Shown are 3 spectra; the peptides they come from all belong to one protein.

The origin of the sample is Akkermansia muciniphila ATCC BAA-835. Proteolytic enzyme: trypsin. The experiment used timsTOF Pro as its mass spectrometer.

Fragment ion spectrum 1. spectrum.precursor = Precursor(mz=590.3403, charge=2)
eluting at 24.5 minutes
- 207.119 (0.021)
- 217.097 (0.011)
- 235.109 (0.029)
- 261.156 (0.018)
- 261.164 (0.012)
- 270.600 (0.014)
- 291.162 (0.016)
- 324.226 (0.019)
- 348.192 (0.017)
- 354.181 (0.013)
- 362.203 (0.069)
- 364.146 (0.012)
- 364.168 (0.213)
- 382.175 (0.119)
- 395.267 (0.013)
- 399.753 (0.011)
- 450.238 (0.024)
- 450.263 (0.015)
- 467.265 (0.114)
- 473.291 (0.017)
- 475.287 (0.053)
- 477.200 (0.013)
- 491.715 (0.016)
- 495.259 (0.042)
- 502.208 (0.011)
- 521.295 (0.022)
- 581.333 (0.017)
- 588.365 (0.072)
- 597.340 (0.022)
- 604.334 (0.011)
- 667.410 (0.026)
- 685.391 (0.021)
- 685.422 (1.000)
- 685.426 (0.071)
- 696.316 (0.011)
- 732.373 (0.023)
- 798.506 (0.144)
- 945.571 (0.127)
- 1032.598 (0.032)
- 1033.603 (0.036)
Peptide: FSFLPIIASGK - 0.99
Peak labels: 291.162 (y3); 362.203 (y4); 475.287 (y5); 588.365 (y6); 685.426 (y7); 798.506 (y8); 399.753 (y8^2); 945.571 (y9); 473.291 (y9^2); 1032.598 (y10); 235.109 (b2); 382.175 (b3); 495.259 (b4); 667.410 (y7-H2O); 217.097 (b2-H2O); 364.168 (b3-H2O); 354.181 (a3); 467.265 (a4); 581.333 (parent-H2O^2); 324.226 (internal LPI); 348.192 (internal SFL); 395.267 (internal PIIA); 1033.603 (y10+i)

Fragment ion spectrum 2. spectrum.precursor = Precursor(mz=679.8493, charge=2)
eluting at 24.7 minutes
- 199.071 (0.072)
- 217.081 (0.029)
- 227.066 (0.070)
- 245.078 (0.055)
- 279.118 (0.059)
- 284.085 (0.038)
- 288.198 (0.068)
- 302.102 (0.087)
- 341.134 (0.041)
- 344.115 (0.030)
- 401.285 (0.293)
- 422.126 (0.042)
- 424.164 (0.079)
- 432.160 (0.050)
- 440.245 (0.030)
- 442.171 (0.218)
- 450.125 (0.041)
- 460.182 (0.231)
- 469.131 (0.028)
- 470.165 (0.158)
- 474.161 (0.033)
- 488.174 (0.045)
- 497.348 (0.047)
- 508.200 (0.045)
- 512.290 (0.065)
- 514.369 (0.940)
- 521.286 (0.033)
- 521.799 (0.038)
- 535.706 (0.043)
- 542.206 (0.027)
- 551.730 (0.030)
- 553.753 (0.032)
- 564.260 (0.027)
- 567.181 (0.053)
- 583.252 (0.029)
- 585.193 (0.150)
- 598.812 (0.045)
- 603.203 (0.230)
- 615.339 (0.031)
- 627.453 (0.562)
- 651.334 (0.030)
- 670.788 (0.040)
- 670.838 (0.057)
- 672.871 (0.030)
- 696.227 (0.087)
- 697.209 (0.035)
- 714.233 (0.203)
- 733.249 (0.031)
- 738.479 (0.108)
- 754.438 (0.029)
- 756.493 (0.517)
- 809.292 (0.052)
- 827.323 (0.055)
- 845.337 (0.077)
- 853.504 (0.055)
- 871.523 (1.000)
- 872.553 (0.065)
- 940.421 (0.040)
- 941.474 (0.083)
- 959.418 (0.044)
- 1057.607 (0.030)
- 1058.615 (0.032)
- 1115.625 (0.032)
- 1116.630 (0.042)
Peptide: EDGWDEILLLR - 0.99
Peak labels: 288.198 (y2); 401.285 (y3); 514.369 (y4); 627.453 (y5); 756.493 (y6); 871.523 (y7); 1057.607 (y8); 615.339 (y10^2); 245.078 (b2); 302.102 (b3); 488.174 (b4); 603.203 (b5); 845.337 (b7); 497.348 (y4-NH3); 738.479 (y6-H2O); 853.504 (y7-H2O); 227.066 (b2-H2O); 284.085 (b3-H2O); 470.165 (b4-H2O); 585.193 (b5-H2O); 714.233 (b6-H2O); 827.323 (b7-H2O); 940.421 (b8-H2O); 217.081 (a2); 460.182 (a4); 670.838 (parent-H2O^2); 474.161 (internal DGWD); 1058.615 (y8+i)

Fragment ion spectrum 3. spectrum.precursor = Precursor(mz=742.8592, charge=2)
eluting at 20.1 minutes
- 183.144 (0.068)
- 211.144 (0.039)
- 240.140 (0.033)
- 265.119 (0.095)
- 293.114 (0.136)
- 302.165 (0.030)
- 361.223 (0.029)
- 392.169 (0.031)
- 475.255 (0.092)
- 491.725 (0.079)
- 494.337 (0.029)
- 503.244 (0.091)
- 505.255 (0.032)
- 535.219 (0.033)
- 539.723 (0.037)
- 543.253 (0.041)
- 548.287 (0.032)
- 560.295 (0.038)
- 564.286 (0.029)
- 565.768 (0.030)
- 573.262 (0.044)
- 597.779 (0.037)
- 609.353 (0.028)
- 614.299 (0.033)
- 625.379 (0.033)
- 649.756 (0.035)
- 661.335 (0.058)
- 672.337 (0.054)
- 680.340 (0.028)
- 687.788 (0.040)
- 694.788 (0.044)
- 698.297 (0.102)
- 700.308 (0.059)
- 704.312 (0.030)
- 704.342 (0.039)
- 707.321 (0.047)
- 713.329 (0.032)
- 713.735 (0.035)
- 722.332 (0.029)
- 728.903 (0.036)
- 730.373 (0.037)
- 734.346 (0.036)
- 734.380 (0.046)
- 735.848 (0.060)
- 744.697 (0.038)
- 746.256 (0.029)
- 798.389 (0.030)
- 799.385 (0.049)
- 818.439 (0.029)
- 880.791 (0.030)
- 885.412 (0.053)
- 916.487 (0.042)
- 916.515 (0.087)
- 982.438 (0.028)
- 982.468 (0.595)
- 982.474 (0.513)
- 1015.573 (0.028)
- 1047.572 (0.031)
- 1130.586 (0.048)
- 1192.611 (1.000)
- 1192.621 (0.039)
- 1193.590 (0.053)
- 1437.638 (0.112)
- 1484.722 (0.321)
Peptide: YEPLPSSFFAGNR - 0.99
Peak labels: 564.286 (y5); 798.389 (y7); 885.412 (y8); 982.474 (y9); 548.287 (y10^2); 1192.611 (y11); 661.335 (y12^2); 293.114 (b2); 503.244 (b4); 265.119 (a2); 475.255 (a4); 734.346 (parent-NH3^2); 1484.722 (parent)

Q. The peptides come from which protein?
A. Xaa-Pro aminopeptidase (Amuc_1106, B2UR47).

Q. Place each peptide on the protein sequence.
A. YEPLPSSFFAGNR (3-15), EDGWDEILLLR (71-81), FSFLPIIASGK (228-238).

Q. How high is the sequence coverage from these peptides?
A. Together they cover 35 out of 427 residues (8%).